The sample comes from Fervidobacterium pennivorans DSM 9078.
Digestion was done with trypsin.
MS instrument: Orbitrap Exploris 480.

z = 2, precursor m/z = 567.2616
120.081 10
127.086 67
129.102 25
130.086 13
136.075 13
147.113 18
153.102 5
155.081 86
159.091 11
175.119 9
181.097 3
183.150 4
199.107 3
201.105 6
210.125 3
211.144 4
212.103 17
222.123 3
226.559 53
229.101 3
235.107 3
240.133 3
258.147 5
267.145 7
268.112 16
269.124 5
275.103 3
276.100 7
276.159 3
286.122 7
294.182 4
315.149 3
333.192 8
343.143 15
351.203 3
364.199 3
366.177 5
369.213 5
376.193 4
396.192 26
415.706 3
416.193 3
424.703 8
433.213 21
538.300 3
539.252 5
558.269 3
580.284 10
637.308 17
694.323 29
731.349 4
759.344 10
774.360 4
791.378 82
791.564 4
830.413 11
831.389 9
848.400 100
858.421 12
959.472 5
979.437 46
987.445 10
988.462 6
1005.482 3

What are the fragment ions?
  175.119 y1 +R
  376.193 y4 +GSG
  433.213 y5 +G
  580.284 y6 +F
  637.308 y7 +G
  694.323 y8 +G
  791.378 y9 +P
  396.192 y9^2
  848.400 y10 +G
  424.703 y10^2
  979.437 y11 +M
  155.081 b2 +GP
  286.122 b3 +M
  343.143 b4 +G
  416.193 y5-NH3
  774.360 y9-NH3
  268.112 b3-H2O
  127.086 a2
  315.149 a4
  201.105 int PM-CO
  212.103 int GPG
  229.101 int PM
  269.124 int GPGG
  120.081 imm F

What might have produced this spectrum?
#1 GPMGPGGFGGSGR - very strong, 99%